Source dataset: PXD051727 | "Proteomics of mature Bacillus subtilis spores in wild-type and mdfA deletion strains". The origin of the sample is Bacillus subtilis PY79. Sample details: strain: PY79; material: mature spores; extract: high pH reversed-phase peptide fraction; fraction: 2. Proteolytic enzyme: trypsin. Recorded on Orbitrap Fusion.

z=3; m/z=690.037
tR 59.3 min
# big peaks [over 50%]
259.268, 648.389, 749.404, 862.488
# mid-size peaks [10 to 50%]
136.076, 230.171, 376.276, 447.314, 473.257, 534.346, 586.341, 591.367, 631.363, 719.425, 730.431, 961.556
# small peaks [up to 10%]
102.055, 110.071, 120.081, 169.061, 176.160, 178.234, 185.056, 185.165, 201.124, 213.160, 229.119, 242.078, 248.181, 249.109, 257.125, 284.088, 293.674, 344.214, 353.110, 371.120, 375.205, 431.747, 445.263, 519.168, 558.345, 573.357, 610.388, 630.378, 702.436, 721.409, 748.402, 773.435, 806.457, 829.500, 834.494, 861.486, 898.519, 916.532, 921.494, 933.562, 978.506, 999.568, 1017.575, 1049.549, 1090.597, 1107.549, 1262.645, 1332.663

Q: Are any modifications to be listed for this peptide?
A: Yes, it carries a TMT 6/10/11-plex tag on the N-terminus and a TMT 6/10/11-plex tag on K16.

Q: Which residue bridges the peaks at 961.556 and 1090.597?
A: Here the gap is 129.041, a match for glutamate (E) with its residue mass of 129.043.

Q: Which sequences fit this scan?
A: (+229.16)-NELYLVEGDSAGGSAK(+229.16) (near certain)

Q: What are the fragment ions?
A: 102.055 -> E immonium | 136.076 -> Y immonium | 185.165 -> internal LV-CO | 201.124 -> internal VE-CO | 213.160 -> internal LV | 229.119 -> internal VE | 230.171 -> cleaved tag | 344.214 -> b1 | 376.276 -> y1 | 445.263 -> a2 | 447.314 -> y2 | 473.257 -> b2 | 534.346 -> y3 | 558.345 -> a3 | 573.357 -> y4-H2O | 586.341 -> b3 | 591.367 -> y4 | 630.378 -> y5-H2O | 631.363 -> y5-NH3 | 648.389 -> y5 | 719.425 -> y6 | 721.409 -> a4 | 749.404 -> b4 | 806.457 -> y7 | 834.494 -> a5 | 862.488 -> b5 | 933.562 -> a6 | 961.556 -> b6 | 978.506 -> y9 | 1090.597 -> b7 | 1107.549 -> y10 | 1262.645 -> b9 | 1332.663 -> b10-NH3

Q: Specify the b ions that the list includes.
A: b1, b2, b3, b4, b5, b6, b7 and b9.

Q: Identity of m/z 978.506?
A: m/z 978.506, ion y9, the last 9 residues (GDSAGGSAK), charge 1+.